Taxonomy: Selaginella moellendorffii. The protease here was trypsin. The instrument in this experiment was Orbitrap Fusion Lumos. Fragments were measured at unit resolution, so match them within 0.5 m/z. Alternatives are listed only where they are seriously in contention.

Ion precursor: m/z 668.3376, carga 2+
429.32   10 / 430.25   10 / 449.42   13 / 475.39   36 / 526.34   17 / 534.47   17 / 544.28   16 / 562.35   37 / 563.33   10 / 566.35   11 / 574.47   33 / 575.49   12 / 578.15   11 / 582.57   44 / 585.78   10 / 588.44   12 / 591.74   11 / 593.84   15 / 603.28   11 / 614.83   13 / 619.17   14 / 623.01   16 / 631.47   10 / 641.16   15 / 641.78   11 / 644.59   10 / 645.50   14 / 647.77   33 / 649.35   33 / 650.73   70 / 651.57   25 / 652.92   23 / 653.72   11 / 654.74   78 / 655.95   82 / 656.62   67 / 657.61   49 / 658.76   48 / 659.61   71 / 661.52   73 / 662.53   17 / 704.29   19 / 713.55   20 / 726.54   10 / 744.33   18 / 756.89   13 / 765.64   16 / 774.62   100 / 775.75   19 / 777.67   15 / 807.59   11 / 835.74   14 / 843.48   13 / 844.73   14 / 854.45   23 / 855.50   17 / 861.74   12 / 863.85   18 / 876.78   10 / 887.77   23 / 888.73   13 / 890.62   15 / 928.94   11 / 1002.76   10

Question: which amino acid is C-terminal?
Arginine (R).

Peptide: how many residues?
11 residues in total.

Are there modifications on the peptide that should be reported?
None to report.

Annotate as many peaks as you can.
b4 449.42 | y3 475.39 | b5 562.35 | b5 isotope 563.33 | y4 574.47 | y4 isotope 575.49 | parent-H2O++ 659.61 | y5 661.52 | y5 isotope 662.53 | y6 774.62 | y6 isotope 775.75 | y7 887.77 | y7 isotope 888.73 | y8 1002.76

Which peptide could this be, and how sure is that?
FGEDILSVWNR
Conf.: 99%

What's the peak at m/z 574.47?
You are looking at y4 at m/z 574.47, which corresponds to the last 4 residues (VWNR), charge 1+.

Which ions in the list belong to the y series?
y3, y4, y5, y6, y7 and y8.